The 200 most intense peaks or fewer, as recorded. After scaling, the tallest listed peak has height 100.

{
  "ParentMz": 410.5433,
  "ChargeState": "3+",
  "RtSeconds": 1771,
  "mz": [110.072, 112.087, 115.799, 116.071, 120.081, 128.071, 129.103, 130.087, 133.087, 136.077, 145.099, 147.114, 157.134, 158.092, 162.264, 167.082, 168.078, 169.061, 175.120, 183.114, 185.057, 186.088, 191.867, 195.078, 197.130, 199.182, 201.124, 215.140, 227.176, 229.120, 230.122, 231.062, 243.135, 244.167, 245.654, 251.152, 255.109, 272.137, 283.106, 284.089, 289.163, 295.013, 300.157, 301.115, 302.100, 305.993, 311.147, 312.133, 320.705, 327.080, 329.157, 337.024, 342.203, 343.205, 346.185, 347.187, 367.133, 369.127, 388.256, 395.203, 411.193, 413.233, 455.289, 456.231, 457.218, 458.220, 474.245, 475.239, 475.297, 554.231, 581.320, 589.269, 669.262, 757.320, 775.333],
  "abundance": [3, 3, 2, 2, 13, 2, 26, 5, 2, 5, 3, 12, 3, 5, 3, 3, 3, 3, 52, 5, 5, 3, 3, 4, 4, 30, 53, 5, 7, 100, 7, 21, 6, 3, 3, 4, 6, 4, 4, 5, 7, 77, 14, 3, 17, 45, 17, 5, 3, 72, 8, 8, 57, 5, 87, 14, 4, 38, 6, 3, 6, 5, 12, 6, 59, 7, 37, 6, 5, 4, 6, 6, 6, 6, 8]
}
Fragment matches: y1 +R at 175.12 | y2 +N at 289.16 | y3 +G at 346.19 | y4 +Q at 474.25 | y5 +D at 589.27 | y7 +AN(+0.98) at 775.33 | b2 +VE at 229.12 | b3 +I at 342.20 | b4 +I at 455.29 | y1-17 at 158.09 | y2-17 at 272.14 | y3-17 at 329.16 | y4-18 at 456.23 | y4-17 at 457.22 | y7-18 at 757.32 | a2 at 201.12 | int(QG) at 186.09 | int(II-28) at 199.18 | int(EI-28) at 215.14 | int(II) at 227.18 | int(N(+0.98)D) at 231.06 | int(EI) at 243.14 | int(IAN(+0.98)) at 300.16 | int(DQG) at 301.12 | int(AN(+0.98)D) at 302.10 | immonium R-17 at 112.09 | b2 iso1 at 230.12 | b3 iso1 at 343.21 | y3 iso1 at 347.19 | y4-17 iso1 at 458.22
Potential peptides:
#1 VEIIAN(+0.98)DQGNR, toss-up, 50%
#2 VEILAN(+0.98)DQGNR, toss-up, 50%
Mass alone cannot separate the I and L versions.

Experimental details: The material is from Homo sapiens. Enzymatic digestion was performed using trypsin. MS2 fragmentation method: HCD.